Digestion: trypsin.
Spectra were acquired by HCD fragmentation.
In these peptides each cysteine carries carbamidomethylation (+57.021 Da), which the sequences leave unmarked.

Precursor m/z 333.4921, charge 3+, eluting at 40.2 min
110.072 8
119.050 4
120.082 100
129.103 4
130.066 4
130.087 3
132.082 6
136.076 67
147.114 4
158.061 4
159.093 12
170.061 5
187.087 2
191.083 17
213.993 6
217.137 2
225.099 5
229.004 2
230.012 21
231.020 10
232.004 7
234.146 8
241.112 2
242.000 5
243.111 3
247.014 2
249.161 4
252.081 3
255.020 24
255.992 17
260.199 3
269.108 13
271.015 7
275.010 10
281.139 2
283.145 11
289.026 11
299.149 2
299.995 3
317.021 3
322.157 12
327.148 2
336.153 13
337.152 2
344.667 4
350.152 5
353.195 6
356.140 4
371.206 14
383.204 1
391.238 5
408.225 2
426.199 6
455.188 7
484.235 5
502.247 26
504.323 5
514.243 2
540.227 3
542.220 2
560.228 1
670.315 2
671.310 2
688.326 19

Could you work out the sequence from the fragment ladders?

The precursor at m/z 333.4921, charge 3+, has a neutral mass of 997.454 Da.

The y-ion series, read from the C-terminus, with a start of 19.018 (water plus a proton):
y1 147.114: +128.096 = K
y2 234.146: +87.032 = S
y3 371.206: +137.060 = H
y4 502.247: +131.041 = M
y5 688.326: +186.079 = W
Remaining mass between the last y ion and MH+: 310.14 = possibly F + Y (order not shown)

Partial sequence: {310.14}WMHSK.

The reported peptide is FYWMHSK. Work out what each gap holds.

Gap 310.14 -> FY (310.132)
Calculated mass 997.448 Da; observed 997.454 Da.

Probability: 0.99
Peak annotations:
110.072 → imm H
120.082 → imm F
129.103 → y1-H2O+
130.087 → y1-NH3+
136.076 → imm Y
147.114 → y1+
159.093 → imm W
225.099 → int HS
234.146 → y2+
241.112 → int MH-CO
243.111 → y4-NH3++
269.108 → int MH
283.145 → a2+
322.157 → int YW-CO
336.153 → y5-NH3++
344.667 → y5++
350.152 → int YW
353.195 → y3-H2O+
356.140 → int MHS
371.206 → y3+
426.199 → y6++
455.188 → int WMH
484.235 → y4-H2O+
502.247 → y4+
542.220 → int WMHS
670.315 → y5-H2O+
688.326 → y5+